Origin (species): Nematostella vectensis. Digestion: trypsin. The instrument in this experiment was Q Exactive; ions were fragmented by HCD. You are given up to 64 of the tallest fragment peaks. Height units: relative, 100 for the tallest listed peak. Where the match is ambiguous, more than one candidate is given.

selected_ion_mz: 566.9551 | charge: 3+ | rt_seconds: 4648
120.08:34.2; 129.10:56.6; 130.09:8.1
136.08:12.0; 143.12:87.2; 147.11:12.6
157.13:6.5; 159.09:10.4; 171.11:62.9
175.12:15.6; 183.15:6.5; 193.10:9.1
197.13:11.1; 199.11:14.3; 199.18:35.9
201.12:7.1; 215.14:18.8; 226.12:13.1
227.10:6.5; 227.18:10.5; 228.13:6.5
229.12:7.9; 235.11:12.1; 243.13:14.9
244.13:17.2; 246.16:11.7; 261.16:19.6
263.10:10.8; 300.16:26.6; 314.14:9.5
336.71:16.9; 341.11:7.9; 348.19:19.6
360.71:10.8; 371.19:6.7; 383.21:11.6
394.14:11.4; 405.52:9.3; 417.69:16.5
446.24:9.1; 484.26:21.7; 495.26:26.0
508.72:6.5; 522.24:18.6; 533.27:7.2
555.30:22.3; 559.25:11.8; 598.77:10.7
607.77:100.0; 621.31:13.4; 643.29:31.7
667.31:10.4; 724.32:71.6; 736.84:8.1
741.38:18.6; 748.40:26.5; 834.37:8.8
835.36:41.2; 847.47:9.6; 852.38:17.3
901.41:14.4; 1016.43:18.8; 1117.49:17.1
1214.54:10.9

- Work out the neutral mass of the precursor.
  1697.843 Da. Working: subtract the proton mass 1.00728 from the m/z, then multiply by 3.

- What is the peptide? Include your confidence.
  IIKDFMVQGGDFSNK
Probability: 0.99

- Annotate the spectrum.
  imm(F) (120.08); y1-H2O (129.10); y1-NH3 (130.09); y1 (147.11); a2 (199.18); b2 (227.18); y2-NH3 (244.13); y2 (261.16); y3 (348.19); int DFM (394.14); y8-H2O^2 (417.69); y4 (495.26); int KDFM (522.24); y6 (667.31); y7 (724.32); y13^2 (736.84); b6 (748.40); y8-H2O (834.37); y8-NH3 (835.36); b7 (847.47); y8 (852.38)
Probably co-isolated: GLELAPTDC[+57.0215]WATHAR/3 at m/z 566.61, with b2 (171.11); y1 (175.12); y2 (246.16); b3 (300.16); y3 (383.21); y4 (484.26); y5 (555.30); y6 (741.38); y7 (901.41); y8 (1016.43); y9 (1117.49); y10 (1214.54)